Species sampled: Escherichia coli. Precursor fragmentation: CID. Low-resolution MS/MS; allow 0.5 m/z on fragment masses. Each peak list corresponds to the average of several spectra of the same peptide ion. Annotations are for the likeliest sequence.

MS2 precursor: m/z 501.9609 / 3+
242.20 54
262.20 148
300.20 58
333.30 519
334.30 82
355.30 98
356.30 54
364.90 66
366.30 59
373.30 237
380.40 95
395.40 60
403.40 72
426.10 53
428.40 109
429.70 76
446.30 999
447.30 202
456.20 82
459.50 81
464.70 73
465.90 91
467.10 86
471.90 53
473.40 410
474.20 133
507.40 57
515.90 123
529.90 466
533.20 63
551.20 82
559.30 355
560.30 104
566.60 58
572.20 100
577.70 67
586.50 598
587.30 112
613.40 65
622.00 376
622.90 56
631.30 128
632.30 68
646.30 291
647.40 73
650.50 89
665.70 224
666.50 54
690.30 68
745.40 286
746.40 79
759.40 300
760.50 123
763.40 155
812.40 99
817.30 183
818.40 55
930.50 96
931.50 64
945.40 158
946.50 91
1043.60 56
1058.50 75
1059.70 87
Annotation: 262.20 y2 | 333.30 y3 | 446.30 y4 | 559.30 y5 | 745.40 y6 | 373.30 y6^2 | 429.70 y7^2 | 533.20 b4 | 646.30 b5 | 759.40 b6 | 380.40 b6^2 | 945.40 b7 | 473.40 b7^2 | 1058.50 b8 | 529.90 b8^2 | 586.50 b9^2 | 622.00 b10^2 | 665.70 b11^2 | 447.30 y4 M+1 | 560.30 y5 M+1 | 647.40 b5 M+1 | 746.40 y6 M+1 | 760.50 b6 M+1 | 946.50 b7 M+1
Putative peptide: KEFQLLWLLASR
Match confidence: 0.99
Cleavages seen: 8 of 11 | Protein's organism: Escherichia coli | Order taken from the database: K1-Q4